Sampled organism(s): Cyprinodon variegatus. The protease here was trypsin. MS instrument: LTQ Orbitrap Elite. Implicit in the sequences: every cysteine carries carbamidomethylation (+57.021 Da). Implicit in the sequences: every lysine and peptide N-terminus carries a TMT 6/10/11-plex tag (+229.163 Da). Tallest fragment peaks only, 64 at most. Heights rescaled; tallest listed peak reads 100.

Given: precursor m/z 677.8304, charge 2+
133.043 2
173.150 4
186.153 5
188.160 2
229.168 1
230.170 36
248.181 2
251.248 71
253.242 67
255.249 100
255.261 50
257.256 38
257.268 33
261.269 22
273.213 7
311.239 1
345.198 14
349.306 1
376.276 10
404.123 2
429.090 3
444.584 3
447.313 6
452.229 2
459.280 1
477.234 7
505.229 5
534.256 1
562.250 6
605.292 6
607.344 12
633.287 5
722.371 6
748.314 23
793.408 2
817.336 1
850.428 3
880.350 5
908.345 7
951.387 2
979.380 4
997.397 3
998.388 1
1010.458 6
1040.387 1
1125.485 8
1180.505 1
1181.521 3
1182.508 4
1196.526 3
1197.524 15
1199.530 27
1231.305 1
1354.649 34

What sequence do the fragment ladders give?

Precursor: m/z 677.8304; charge: 2+; neutral mass: 1353.646 Da.

y series | from C-terminus | start H2O + H+ (19.018):
y1 376.276: +357.258 = K(+229.16)
y2 447.313: +71.037 = A
y3 607.344: +160.031 = C(+57.02)
y4 722.371: +115.027 = D
y5 793.408: +71.037 = A
y6 850.428: +57.020 = G
y7 1010.458: +160.030 = C(+57.02)
From the final y ion to the full peptide (MH+): 344.20 = D with the terminal +229.16

Here is the b series, read from the N-terminus and starting from a proton (1.007):
b1 345.198: +344.191 = D with the terminal +229.16
b2 505.229: +160.031 = C(+57.02)
b3 562.250: +57.021 = G
b4 633.287: +71.037 = A
b5 748.314: +115.027 = D
b6 908.345: +160.031 = C(+57.02)
b7 979.380: +71.035 = A
Delta (MH+ - H2O - last b): 357.26 = K(+229.16)

Assigned peptide DCGADCAK, theoretical mass 1353.642 Da.

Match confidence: 99%
Peak identities:
mz,ion
230.170,cleaved tag
1354.649,prec
748.314,b5
345.198,b1
607.344,y3
376.276,y1
477.234,a2
908.345,b6
447.313,y2
562.250,b3
605.292,a4
722.371,y4
1010.458,y7
880.350,a6
633.287,b4
505.229,b2
979.380,b7
850.428,y6
793.408,y5
133.043,imm(C(cam))
951.387,a7
534.256,a3